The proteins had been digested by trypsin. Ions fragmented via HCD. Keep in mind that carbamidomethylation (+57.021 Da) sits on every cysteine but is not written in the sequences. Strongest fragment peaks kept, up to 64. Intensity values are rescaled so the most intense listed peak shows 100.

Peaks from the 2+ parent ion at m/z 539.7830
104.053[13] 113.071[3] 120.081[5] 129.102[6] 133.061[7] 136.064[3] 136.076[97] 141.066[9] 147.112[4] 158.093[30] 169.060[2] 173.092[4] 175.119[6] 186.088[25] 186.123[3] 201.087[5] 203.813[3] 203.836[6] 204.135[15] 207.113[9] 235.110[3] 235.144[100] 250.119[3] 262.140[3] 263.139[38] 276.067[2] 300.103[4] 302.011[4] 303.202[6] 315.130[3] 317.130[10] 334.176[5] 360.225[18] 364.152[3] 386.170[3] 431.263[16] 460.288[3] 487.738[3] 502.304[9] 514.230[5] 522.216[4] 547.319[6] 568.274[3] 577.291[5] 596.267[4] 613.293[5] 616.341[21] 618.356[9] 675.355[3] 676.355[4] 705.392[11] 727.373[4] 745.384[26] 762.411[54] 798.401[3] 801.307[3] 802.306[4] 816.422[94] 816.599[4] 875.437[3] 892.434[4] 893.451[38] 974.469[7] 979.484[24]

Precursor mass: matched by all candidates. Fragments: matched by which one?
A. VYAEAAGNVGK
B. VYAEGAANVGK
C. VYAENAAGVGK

C (VYAENAAGVGK). Tally of matched b and y ions: 10 for A, 10 for B and 12 for C.

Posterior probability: 99%
Peaks accounted for: 147.112 y1 | 204.135 y2 | 303.202 y3 | 360.225 y4 | 431.263 y5 | 502.304 y6 | 616.341 y7 | 745.384 y8 | 816.422 y9 | 979.484 y10 | 263.139 b2 | 334.176 b3 | 129.102 y1-H2O | 186.123 y2-H2O | 727.373 y8-H2O | 235.144 a2 | 158.093 internal NA-CO | 173.092 internal AE-CO | 186.088 internal NA | 201.087 internal AE | 207.113 internal YA-CO | 235.110 internal YA | 315.130 internal AEN | 364.152 internal YAE | 386.170 internal AENA | 136.076 imm(Y)